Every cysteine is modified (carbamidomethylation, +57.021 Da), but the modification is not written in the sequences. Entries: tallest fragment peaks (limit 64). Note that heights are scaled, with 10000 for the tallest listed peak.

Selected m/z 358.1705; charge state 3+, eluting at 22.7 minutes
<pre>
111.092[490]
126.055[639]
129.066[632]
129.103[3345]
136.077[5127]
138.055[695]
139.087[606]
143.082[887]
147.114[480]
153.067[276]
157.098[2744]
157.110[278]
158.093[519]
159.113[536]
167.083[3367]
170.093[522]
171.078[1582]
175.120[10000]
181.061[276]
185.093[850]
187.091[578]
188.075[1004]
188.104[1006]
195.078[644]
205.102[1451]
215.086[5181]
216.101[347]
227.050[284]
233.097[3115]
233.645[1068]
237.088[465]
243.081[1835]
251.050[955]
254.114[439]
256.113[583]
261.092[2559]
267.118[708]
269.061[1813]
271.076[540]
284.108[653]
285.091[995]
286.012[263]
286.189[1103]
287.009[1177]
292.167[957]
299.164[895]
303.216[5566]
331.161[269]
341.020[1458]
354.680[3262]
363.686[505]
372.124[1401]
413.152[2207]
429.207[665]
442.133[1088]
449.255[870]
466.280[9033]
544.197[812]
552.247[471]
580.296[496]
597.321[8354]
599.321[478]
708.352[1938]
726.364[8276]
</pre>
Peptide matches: {"NTMEMYKR": 0.99}
Elemental formula: C44H73N13O14S2 | Monoisotopic mass: 1071.4841 Da | Error: +5.2 ppm | Bonds covered: 6 of 7 | Taxon: Homo sapiens | Neutral mass: 1071.490 Da | Stretches of unproven order: N1-T2
Fragment matches:
- imm. Y, 136.077
- y1-18, 157.110
- y1-17, 158.093
- y1, 175.120
- a2, 188.104
- int TM-28, 205.102
- int TM-18, 215.086
- b2, 216.101
- int TM, 233.097
- y3(2+), 233.645
- int ME-18, 243.081
- int ME, 261.092
- y2-17, 286.189
- int YK, 292.167
- y4(2+), 299.164
- y2, 303.216
- y5-18(2+), 354.680
- y5(2+), 363.686
- y6(2+), 429.207
- y3-17, 449.255
- y3, 466.280
- y4-17, 580.296
- y4, 597.321
- y5-18, 708.352
- y5, 726.364

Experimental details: Origin (species): Homo sapiens. Protease for the digest: trypsin. Fragmentation was done with HCD.